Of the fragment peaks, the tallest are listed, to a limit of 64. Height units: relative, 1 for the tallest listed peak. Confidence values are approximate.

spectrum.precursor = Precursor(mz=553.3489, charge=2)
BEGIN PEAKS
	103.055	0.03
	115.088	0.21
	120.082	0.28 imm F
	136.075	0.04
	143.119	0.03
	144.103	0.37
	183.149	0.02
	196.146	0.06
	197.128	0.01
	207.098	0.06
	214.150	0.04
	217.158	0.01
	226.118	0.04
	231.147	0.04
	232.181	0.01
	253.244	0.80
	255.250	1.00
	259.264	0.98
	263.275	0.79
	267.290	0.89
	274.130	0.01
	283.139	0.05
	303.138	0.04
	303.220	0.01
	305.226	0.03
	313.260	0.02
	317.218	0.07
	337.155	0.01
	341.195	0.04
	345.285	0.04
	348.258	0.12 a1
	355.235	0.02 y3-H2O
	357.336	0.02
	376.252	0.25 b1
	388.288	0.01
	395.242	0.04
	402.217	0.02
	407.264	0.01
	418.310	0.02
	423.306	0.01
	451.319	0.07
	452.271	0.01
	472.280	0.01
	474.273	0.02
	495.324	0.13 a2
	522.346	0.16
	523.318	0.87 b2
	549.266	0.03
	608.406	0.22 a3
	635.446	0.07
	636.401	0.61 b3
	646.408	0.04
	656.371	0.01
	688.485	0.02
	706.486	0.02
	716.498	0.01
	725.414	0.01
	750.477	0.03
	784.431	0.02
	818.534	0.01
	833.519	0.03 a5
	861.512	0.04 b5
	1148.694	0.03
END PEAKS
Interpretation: (+304.21)-AFIPQLL
How sure: 0.80
Competing matches: none in contention
Measured neutral mass: 1104.683 Da

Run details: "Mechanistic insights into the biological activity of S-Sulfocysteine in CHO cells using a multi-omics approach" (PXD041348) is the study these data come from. Sample source (organism): Cricetulus griseus. Experimental condition: run type: fraction series; strain: CHO-K1 GS; material: cells; extract: tryptic peptides, high pH reversed-phase fraction; fraction: fraction 4. For digestion, trypsin was used. Instrument = timsTOF Pro.